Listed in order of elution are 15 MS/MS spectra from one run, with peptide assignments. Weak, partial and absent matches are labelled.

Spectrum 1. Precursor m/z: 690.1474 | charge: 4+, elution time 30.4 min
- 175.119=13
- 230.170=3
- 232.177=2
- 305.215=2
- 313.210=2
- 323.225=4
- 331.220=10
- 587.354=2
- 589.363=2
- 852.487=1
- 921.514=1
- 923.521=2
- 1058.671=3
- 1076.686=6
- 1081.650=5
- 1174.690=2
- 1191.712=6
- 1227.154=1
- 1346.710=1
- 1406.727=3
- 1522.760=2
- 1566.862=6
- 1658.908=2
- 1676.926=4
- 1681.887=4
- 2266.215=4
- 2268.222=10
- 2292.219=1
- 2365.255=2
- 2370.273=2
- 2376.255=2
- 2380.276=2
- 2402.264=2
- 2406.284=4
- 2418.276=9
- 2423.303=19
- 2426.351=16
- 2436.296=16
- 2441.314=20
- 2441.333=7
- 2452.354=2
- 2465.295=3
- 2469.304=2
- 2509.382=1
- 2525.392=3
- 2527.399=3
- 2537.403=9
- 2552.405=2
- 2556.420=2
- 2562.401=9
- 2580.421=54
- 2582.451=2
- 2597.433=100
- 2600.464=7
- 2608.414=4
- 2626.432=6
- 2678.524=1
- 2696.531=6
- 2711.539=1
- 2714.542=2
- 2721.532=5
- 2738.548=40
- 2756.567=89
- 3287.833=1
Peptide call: (tmtpro)-GEASK(tmtpro)PTTADN(deam)K(tmtpro)VVDRR
Reliability: 85%
Annotation: y1 at 175.119, cleaved tag at 305.215, y2-H2O at 313.210, y2 at 331.220, y7-H2O 2+ at 587.354, y6-H2O at 1058.671, y6 at 1076.686, b5 at 1081.650, y7-NH3 at 1174.690, y7 at 1191.712, b10 at 1566.862, y12-H2O at 1658.908, y12 at 1676.926, b11 at 1681.887

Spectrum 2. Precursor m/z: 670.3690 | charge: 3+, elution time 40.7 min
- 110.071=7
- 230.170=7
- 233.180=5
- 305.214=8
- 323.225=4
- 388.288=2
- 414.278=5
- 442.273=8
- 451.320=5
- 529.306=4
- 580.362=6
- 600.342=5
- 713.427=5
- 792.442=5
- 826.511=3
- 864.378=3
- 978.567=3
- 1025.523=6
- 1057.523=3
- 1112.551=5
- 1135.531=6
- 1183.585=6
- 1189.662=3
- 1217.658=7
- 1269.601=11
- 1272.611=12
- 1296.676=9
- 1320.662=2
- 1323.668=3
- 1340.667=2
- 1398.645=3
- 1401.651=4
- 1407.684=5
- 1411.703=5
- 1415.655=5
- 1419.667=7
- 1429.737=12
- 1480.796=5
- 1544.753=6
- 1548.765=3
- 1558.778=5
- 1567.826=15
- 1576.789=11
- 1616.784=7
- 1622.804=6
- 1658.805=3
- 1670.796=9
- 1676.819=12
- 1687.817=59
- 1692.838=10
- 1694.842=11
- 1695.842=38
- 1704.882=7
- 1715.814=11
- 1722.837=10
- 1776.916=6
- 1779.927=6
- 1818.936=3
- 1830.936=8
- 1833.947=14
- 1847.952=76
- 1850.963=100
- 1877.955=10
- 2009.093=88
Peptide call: none found

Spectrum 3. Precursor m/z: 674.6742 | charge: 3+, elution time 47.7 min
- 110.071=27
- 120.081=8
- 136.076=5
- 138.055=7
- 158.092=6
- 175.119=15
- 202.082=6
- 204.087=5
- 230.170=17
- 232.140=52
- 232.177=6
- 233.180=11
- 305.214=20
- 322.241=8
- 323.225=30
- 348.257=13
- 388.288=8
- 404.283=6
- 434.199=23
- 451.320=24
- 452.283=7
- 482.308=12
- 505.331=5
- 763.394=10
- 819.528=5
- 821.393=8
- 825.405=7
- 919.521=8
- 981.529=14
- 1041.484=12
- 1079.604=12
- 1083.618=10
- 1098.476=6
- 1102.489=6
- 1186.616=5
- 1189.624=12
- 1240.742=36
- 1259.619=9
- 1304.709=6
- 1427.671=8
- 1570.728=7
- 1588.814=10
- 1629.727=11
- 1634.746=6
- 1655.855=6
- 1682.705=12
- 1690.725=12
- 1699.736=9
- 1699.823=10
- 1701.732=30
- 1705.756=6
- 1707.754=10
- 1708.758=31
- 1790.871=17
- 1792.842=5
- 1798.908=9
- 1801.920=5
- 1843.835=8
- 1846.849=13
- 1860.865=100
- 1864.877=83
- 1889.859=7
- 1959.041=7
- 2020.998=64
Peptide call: (tmtpro)-FVN(-nh3)DYDK(tmtpro)DSDGR
Reliability: 65%
Annotation: imm(F) at 120.081, imm(Y) at 136.076, y1-NH3 at 158.092, y1 at 175.119, y2 at 232.140, cleaved tag at 305.214, y4 at 434.199, b1 at 452.283, b4 at 763.394, y6 at 981.529, b6 at 1041.484, y8 at 1259.619, y11 at 1570.728, b8 at 1588.814, b10 at 1790.871

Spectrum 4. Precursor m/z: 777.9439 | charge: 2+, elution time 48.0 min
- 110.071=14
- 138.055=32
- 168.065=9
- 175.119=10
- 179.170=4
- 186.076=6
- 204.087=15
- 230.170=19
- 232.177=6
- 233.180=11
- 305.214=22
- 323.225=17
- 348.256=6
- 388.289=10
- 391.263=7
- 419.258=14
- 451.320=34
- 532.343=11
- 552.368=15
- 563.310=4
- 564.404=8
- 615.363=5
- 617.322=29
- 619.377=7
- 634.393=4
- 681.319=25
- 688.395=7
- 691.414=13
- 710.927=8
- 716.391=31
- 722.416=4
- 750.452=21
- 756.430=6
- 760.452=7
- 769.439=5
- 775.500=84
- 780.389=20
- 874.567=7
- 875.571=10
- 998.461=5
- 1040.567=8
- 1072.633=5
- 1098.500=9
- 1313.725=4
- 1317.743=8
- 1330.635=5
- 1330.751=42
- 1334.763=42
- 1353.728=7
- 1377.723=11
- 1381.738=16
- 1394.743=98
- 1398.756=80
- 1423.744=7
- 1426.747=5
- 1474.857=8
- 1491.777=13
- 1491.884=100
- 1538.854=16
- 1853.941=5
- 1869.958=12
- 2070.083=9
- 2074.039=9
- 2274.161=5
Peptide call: (tmtpro)-NM(ox)DVPNIK(tmtpro)
Reliability: 99%
Annotation: cleaved tag at 305.214, a1 at 391.263, b1 at 419.258, y1 at 451.320, y2 at 564.404, b3-CH4SO at 617.322, b3 at 681.319, b4-CH4SO at 716.391, y4 at 775.500, b4 at 780.389, y5 at 874.567, b7-CH4SO at 1040.567, y7-CH4SO at 1072.633

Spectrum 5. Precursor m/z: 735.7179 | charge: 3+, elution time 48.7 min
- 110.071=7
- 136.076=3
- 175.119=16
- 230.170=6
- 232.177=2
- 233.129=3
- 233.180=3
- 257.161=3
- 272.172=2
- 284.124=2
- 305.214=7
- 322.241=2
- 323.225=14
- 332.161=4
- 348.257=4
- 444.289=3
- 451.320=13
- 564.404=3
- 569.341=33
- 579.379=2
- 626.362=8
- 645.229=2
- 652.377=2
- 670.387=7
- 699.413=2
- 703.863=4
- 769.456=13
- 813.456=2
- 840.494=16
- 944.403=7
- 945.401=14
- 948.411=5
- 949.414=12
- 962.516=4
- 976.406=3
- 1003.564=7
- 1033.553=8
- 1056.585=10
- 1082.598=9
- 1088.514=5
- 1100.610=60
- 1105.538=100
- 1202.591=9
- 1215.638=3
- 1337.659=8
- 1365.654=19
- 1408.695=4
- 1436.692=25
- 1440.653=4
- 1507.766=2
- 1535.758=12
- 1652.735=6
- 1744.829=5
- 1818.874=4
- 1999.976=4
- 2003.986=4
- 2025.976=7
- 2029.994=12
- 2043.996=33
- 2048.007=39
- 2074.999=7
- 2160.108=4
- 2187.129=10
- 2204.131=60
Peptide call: (tmtpro)-RPSANC(cam)DPYAVTE(-h2o)AIVR
Reliability: 65%
Other candidates: (tmtpro)-RPSANC(cam)DPYAVT(-h2o)EAIVR (20%)
Annotation (best match): imm(Y) at 136.076, y1 at 175.119, y2-NH3 at 257.161, internal TE(-h2o)A at 284.124, cleaved tag at 305.214, internal PYA at 332.161, y5 at 569.341, internal PSANC(cam)D at 645.229, y6-H2O at 652.377, y6 at 670.387, b4-NH3 at 699.413, y7 at 769.456, b5-NH3 at 813.456, y8 at 840.494, y9 at 1003.564, y10-H2O at 1082.598, b7-NH3 at 1088.514, y10 at 1100.610, b7 at 1105.538, b8 at 1202.591, y11 at 1215.638, a9 at 1337.659, b9 at 1365.654, a10 at 1408.695, b10 at 1436.692, a11 at 1507.766, b11 at 1535.758, y16 at 1744.829, b14 at 1818.874

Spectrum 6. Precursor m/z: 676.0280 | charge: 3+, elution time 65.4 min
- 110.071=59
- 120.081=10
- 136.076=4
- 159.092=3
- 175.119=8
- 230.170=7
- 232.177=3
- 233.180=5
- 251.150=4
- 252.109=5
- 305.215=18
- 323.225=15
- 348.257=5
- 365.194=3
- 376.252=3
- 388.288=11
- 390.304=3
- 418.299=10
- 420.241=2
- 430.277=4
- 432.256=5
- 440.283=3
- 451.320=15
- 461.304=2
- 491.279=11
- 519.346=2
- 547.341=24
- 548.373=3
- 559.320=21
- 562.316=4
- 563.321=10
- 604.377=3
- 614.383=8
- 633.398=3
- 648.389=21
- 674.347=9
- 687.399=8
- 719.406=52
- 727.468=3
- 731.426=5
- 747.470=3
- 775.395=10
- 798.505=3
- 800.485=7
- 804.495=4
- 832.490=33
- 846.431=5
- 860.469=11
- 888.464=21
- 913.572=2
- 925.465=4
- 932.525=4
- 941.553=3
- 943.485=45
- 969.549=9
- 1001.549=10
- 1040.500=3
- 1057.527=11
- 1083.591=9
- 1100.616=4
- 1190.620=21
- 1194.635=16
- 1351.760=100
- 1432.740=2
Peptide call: (tmtpro)-WIDIHNPATN(deam)EVVGR
Reliability: 98%
Annotation: imm(H) at 110.071, imm(W) at 159.092, y1 at 175.119, cleaved tag at 305.215, internal IHN at 365.194, y4 at 430.277, y5 at 559.320, b2 at 604.377, y6 at 674.347, b3 at 719.406, y7 at 775.395, a4 at 804.495, b4 at 832.490, y8 at 846.431, a5 at 941.553, y9 at 943.485, b5 at 969.549, y10-NH3 at 1040.500, y10 at 1057.527, b6 at 1083.591

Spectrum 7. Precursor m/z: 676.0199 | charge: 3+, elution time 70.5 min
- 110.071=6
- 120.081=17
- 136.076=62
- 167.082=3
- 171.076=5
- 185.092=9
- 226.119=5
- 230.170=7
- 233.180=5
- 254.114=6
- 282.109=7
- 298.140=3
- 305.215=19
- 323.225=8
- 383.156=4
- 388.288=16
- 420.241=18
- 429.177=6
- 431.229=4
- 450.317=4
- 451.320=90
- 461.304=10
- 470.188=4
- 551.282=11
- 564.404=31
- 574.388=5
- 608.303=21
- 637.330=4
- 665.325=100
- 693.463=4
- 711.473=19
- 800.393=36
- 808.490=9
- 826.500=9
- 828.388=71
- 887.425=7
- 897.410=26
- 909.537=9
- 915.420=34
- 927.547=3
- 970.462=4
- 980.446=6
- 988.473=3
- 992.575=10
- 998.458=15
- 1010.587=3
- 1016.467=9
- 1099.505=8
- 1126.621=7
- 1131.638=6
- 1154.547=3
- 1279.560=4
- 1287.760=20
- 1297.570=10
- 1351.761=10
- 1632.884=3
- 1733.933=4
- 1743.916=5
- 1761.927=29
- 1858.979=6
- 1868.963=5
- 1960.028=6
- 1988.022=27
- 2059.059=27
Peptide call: (tmtpro)-DMGGYSTT(-h2o)TDFIK(tmtpro)
Reliability: 60%
Other candidates: (tmtpro)-DMGGYSTTT(-h2o)DFIK(tmtpro) (15%); (tmtpro)-DMGGYST(-h2o)TTDFIK(tmtpro) (10%)
Annotation (best match): imm(F) at 120.081, imm(Y) at 136.076, internal TT(-h2o)-H2O at 167.082, internal TT(-h2o) at 185.092, cleaved tag at 305.215, b1 at 420.241, y1 at 451.320, b2 at 551.282, y2 at 564.404, b3 at 608.303, a4 at 637.330, b4 at 665.325, y3-H2O at 693.463, y3 at 711.473, a5 at 800.393, y4-H2O at 808.490, y4 at 826.500, b5 at 828.388, a6 at 887.425, b6-H2O at 897.410, y5-H2O at 909.537, b6 at 915.420, y5 at 927.547, a7 at 988.473, y6-H2O at 992.575, b7-H2O at 998.458, y6 at 1010.587, b7 at 1016.467, b8 at 1099.505, b10-H2O at 1297.570

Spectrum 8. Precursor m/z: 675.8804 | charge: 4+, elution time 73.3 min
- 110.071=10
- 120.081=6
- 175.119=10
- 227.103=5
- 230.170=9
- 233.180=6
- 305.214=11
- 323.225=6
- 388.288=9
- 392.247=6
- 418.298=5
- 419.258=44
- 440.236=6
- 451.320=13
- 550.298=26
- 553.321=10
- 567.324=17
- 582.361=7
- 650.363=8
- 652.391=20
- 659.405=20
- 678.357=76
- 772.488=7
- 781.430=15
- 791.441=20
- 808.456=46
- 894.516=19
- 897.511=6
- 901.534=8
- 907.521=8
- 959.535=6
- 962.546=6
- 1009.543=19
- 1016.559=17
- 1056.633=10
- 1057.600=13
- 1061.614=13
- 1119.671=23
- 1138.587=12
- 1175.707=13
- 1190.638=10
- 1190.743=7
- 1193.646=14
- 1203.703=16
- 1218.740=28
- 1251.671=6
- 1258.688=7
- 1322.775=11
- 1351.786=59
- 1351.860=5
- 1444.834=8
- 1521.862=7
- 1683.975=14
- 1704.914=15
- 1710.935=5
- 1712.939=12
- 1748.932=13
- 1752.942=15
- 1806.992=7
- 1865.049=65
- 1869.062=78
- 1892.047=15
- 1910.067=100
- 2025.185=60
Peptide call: (tmtpro)-NMQIPEK(tmtpro)LEDLEVIQHR
Reliability: 99%
Annotation: imm(H) at 110.071, y1 at 175.119, cleaved tag at 305.214, b1 at 419.258, y3 at 440.236, b2 at 550.298, y4 at 553.321, a3 at 650.363, y5 at 652.391, internal PEK(tmtpro) at 659.405, b3 at 678.357, internal IPEK(tmtpro) at 772.488, y6 at 781.430, b4 at 791.441, y7 at 894.516, internal PEK(tmtpro)LE at 901.534, y8 at 1009.543, b12-NH3 2+ at 1016.559, y9 at 1138.587, y10 at 1251.671, y11 at 1683.975, b10 at 1806.992, y13-H2O at 1892.047, y13 at 1910.067

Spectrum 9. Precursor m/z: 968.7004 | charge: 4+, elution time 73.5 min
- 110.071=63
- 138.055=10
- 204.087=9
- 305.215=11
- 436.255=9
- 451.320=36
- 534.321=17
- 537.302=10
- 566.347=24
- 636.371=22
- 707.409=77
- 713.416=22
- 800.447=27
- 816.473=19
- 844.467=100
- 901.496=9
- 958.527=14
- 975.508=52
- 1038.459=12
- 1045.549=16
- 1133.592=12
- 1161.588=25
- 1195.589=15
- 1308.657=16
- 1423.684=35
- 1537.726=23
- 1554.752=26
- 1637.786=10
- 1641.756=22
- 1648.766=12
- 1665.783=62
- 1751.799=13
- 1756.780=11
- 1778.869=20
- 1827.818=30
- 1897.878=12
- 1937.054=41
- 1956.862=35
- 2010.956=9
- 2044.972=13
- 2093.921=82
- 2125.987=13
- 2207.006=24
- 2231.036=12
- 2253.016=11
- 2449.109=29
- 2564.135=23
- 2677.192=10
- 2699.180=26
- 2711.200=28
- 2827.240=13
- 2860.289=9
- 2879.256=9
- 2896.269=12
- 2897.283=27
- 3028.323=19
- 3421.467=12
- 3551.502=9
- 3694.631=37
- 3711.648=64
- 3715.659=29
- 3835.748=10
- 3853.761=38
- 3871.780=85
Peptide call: (tmtpro)-MTVAHMWFDNQIHEADTTEDQSGTSFDK(tmtpro) + a sodium ion in place of a proton (+21.982 Da) (site open)
Reliability: 90%
Annotation: imm(H) at 110.071, cleaved tag at 305.215, b1 at 436.255, y1 at 451.320, b2 at 537.302, y2 at 566.347, b3 at 636.371, b4 at 707.409, y3 at 713.416, y4 at 800.447, a5 at 816.473, b5 at 844.467, y5 at 901.496, b6 at 975.508, y16-H2O 2+ at 1038.459, y7 at 1045.549, a7 at 1133.592, b7 at 1161.588, b8 at 1308.657, b9 at 1423.684, b10 at 1537.726, a11 at 1637.786, y12 at 1641.756, b11-NH3 at 1648.766, b11 at 1665.783, y13 at 1756.780, b12 at 1778.869, y14 at 1827.818, y15 at 1956.862, b14 at 2044.972, y16 at 2093.921, y17 at 2207.006, b16 at 2231.036, y19 at 2449.109, y20 at 2564.135, b20 at 2699.180, y21 at 2711.200, b21 at 2827.240, y22-H2O at 2879.256, b22-H2O at 2896.269, y22 at 2897.283, y23 at 3028.323, b27 at 3421.467, precursor at 3871.780

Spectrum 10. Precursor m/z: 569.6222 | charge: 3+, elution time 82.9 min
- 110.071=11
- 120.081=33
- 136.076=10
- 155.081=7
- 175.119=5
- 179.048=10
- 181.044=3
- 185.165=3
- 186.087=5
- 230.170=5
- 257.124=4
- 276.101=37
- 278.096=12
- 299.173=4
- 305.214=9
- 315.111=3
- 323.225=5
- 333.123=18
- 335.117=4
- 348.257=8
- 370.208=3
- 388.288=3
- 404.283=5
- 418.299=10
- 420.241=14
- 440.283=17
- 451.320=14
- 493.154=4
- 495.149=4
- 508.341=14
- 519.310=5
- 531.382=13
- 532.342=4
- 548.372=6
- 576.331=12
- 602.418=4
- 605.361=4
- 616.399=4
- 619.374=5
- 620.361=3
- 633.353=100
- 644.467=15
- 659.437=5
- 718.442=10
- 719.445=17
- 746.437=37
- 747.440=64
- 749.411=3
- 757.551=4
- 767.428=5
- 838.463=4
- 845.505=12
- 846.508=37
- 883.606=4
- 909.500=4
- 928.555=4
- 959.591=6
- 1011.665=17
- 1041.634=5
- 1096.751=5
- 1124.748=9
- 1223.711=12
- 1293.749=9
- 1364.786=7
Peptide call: (tmtpro)-DVGGIVLANAC(cam)GPC(cam)
Reliability: 99%
Annotation: y1 at 179.048, internal ANA at 257.124, y2 at 276.101, internal LAN at 299.173, cleaved tag at 305.214, y3-H2O at 315.111, y3 at 333.123, internal LANA at 370.208, b1 at 420.241, y4 at 493.154, b2 at 519.310, b3 at 576.331, a4 at 605.361, b4 at 633.353, a5 at 718.442, b5 at 746.437, b6 at 845.505

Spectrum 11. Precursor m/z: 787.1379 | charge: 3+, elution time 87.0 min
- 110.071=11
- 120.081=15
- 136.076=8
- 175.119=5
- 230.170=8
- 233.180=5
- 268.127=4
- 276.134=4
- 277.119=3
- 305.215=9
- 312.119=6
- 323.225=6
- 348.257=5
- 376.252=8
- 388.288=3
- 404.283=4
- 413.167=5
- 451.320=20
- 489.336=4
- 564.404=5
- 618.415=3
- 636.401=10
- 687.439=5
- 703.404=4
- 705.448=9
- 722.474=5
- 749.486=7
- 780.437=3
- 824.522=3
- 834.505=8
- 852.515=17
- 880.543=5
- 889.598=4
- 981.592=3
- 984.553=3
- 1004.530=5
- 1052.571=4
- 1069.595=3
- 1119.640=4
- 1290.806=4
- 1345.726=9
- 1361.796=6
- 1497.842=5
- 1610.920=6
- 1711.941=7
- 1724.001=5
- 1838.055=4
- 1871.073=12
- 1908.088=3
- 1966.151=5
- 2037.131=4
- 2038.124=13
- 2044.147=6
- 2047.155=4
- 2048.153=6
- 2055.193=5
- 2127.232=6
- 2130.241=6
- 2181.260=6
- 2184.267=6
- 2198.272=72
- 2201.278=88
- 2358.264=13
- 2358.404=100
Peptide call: (tmtpro)-ALES(-h2o)PERPFLAILGGAK(tmtpro)
Reliability: 40%
Other candidates: (tmtpro)-ALE(-h2o)SPERPFLAILGGAK(tmtpro) (25%); (tmtpro)-ALESPE(-h2o)RPFLAILGGAK(tmtpro) (20%)
Annotation (best match): imm(F) at 120.081, cleaved tag at 305.215, a1 at 348.257, b1 at 376.252, y1 at 451.320, b2 at 489.336, y4 at 636.401, y5 at 749.486, b7-NH3 at 1052.571, b7 at 1069.595, y10 at 1290.806, b11 at 1497.842, b12 at 1610.920, b13 at 1724.001, b15 at 1838.055, y15 at 1871.073, y16-H2O at 1966.151

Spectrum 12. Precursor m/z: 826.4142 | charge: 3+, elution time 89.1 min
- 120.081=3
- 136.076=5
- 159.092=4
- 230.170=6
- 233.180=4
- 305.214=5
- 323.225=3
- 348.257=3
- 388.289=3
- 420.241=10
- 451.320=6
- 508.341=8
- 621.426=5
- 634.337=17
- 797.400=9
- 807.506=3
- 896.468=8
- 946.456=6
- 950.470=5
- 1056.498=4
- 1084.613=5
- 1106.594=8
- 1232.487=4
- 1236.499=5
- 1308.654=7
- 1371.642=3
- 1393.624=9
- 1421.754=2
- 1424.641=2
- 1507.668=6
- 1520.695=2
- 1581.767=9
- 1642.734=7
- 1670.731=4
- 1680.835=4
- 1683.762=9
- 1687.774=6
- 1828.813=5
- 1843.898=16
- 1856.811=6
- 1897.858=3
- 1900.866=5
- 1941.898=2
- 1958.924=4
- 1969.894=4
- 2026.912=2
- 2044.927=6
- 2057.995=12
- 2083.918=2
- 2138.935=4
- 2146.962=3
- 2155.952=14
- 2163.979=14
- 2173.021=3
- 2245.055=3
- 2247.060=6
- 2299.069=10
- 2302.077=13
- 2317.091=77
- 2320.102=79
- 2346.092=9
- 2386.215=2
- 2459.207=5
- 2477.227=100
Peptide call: (tmtpro)-DVDYVC(cam)ISDNYWLGK(tmtpro) with a sodium ion in place of a proton (+21.982 Da); the site is not settled
Reliability: 90%
Annotation: imm(Y) at 136.076, imm(W) at 159.092, cleaved tag at 305.214, b1 at 420.241, y1 at 451.320, y2 at 508.341, y3 at 621.426, b3 at 634.337, b4 at 797.400, y4 at 807.506, b5 at 896.468, b6 at 1056.498, y6 at 1084.613, y8 at 1308.654, b9 at 1393.624, b10 at 1507.668, y10 at 1581.767, a11 at 1642.734, b11 at 1670.731, y11 at 1680.835, a12 at 1828.813, y12 at 1843.898, b12 at 1856.811, y13-NH3 at 1941.898, y13 at 1958.924, b13 at 1969.894, b14 at 2026.912, y14 at 2057.995, precursor at 2477.227

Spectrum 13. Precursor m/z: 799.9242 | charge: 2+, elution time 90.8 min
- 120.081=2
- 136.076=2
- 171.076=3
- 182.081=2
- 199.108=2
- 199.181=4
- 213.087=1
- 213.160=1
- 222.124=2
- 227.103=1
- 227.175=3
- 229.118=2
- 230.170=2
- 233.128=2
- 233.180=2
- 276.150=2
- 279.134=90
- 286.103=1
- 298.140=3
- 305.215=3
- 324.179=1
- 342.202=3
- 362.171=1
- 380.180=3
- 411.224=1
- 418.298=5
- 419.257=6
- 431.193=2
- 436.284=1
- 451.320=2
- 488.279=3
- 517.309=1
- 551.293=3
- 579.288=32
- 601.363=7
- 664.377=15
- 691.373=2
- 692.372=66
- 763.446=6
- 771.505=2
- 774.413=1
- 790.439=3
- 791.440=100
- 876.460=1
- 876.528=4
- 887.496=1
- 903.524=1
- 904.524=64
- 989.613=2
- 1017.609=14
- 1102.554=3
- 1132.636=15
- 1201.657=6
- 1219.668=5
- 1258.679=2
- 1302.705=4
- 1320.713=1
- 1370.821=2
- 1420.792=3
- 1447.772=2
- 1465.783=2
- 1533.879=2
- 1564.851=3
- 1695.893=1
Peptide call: (tmtpro)-NC(cam)IVLIDSTPY
Reliability: 99%
Annotation: imm(Y) at 136.076, y1 at 182.081, internal TP at 199.108, internal LI-CO at 199.181, internal IV at 213.160, internal LI at 227.175, internal ID at 229.118, y2 at 279.134, cleaved tag at 305.215, internal LID at 342.202, y3-H2O at 362.171, y3 at 380.180, b1 at 419.257, a2 at 551.293, b2 at 579.288, a3 at 664.377, b3 at 692.372, a4 at 763.446, b4-NH3 at 774.413, b4 at 791.440, a5 at 876.528, b5-NH3 at 887.496, b5 at 904.524, a6 at 989.613, b6 at 1017.609, b7 at 1132.636, b8-H2O at 1201.657, b8 at 1219.668, b9-H2O at 1302.705, b9 at 1320.713

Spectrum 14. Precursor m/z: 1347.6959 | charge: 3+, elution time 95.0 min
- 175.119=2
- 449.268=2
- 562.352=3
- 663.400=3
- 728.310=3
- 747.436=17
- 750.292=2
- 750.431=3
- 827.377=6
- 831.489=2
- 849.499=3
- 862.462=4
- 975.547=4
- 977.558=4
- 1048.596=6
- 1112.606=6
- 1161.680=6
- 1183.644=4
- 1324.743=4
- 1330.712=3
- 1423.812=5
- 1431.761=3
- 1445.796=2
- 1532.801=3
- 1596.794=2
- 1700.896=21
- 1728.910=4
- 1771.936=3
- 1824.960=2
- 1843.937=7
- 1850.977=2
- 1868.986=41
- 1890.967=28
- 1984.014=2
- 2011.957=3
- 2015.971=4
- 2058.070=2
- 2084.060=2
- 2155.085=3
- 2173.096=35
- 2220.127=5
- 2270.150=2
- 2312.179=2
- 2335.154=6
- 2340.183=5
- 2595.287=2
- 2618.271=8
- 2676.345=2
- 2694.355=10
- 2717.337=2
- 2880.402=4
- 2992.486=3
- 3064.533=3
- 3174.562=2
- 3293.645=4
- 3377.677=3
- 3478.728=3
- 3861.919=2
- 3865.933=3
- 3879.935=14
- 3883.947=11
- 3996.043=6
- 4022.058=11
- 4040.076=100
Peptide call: (tmtpro)-GSITSVQAIYVPADDLTDPAPATTFAHLDATTVLSR plus a sodium ion in place of a proton (+21.982 Da), site not determined
Reliability: 90%
Annotation: y1 at 175.119, b2 at 449.268, b3 at 562.352, b4 at 663.400, y7 at 747.436, b5 at 750.431, b6-H2O at 831.489, b6 at 849.499, y8 at 862.462, y9 at 975.547, b7 at 977.558, b8 at 1048.596, y10 at 1112.606, b9 at 1161.680, y11 at 1183.644, b10 at 1324.743, y12 at 1330.712, b11 at 1423.812, y13 at 1431.761, y14 at 1532.801, y30 2+ at 1596.794, y16 at 1700.896, y17 at 1771.936, b15 at 1843.937, y18-H2O at 1850.977, y18 at 1868.986, y19 at 1984.014, b17 at 2058.070, b18-H2O at 2155.085, b18 at 2173.096, b19 at 2270.150, y22 at 2335.154, y25 at 2618.271, b24-NH3 at 2694.355, y26 at 2717.337, y27 at 2880.402, y29 at 3064.533, y30-H2O at 3174.562

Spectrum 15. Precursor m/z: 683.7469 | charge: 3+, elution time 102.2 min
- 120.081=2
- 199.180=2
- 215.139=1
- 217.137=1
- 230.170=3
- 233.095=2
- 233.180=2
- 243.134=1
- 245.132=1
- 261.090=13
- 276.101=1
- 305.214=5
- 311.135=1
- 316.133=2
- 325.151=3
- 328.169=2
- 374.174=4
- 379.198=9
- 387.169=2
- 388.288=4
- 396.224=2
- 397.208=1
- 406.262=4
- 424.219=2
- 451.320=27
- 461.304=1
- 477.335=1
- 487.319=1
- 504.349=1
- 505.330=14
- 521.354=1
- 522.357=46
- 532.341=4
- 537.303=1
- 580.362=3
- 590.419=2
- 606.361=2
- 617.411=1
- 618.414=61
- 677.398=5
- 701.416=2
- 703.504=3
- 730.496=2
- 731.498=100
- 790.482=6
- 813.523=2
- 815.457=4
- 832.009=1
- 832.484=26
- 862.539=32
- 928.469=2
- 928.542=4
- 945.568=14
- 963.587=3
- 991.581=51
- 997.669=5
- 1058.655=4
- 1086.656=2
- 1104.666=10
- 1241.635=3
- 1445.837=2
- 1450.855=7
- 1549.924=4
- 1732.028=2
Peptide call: (tmtpro)-TVLIMELINN(-nh3)VAK(tmtpro)
Reliability: 65%
Annotation: internal EL-CO at 215.139, internal IM-CO at 217.137, internal ME-CO at 233.095, internal EL at 243.134, internal IM at 245.132, internal ME at 261.090, cleaved tag at 305.214, internal NN(-nh3)V at 311.135, internal INN(-nh3) at 325.151, internal IME at 374.174, b1 at 406.262, internal INN(-nh3)V at 424.219, y1 at 451.320, a2 at 477.335, b2-H2O at 487.319, y2-H2O at 504.349, b2 at 505.330, y2 at 522.357, a3 at 590.419, b3 at 618.414, y4-NH3 at 701.416, a4 at 703.504, b4 at 731.498, y5-NH3 at 815.457, y5 at 832.484, b5 at 862.539, y6-NH3 at 928.542, y6 at 945.568, a6 at 963.587, b6 at 991.581, y7 at 1058.655, b7-H2O at 1086.656, b7 at 1104.666

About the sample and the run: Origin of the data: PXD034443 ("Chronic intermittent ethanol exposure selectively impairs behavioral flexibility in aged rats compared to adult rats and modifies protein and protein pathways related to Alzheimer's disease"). Sampled organism(s): Rattus norvegicus. The digesting enzyme was trypsin. What were the spectra measured on? Q Exactive HF.